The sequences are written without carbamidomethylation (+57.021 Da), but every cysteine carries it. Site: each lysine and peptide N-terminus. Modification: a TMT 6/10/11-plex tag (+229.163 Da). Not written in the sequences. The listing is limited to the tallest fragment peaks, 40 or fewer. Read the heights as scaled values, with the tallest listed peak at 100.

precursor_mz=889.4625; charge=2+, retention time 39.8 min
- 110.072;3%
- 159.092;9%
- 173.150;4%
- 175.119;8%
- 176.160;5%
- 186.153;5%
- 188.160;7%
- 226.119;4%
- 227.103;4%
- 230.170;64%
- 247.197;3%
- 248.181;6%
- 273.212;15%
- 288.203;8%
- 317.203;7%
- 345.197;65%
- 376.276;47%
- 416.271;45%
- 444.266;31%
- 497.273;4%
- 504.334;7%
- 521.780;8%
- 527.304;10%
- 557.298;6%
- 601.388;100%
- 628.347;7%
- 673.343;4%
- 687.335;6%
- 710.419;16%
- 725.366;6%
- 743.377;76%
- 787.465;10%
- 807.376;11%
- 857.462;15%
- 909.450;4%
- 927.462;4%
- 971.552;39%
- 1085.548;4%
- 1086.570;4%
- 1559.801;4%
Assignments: immonium W = 159.092 | internal-PQ = 226.119 | tag ion = 230.170 | a_1 = 317.203 | b_1 = 345.197 | y_1 = 376.276 | a_2 = 416.271 | b_2 = 444.266 | y_2 = 504.334 | b_3-CH4SO = 527.304 | y_3 = 601.388 | b_4-CH4SO = 628.347 | b_5-CH4SO = 743.377 | y_4 = 787.465 | b_5 = 807.376 | prec-CH4SO++ = 857.462 | b_7-CH4SO = 927.462 | y_6 = 971.552 | y_7 = 1086.570
Putative IDs:
1. DVM(ox)TDPSWPQK | firm
Mods: oxidation on M3 | Calculated mass: 1776.9122 Da | Error: -1.0 ppm | Share of listed intensity explained: 81% | Cleavages seen: 8 of 10

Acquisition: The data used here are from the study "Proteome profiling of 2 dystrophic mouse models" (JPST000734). The sample comes from Mus musculus. Recorded for this sample: strain: C57BL/6 background; material: tibialis anterior muscle; health: mixed: healthy and Duchenne muscular dystrophy models; time: 80 weeks of age; multiplexed genotypes: wild type, mdx, mdx52 (3 mice each); fraction: IEF fraction 20. Digestion was done with trypsin. Tandem mass spectra were obtained on Q Exactive by means of HCD fragmentation.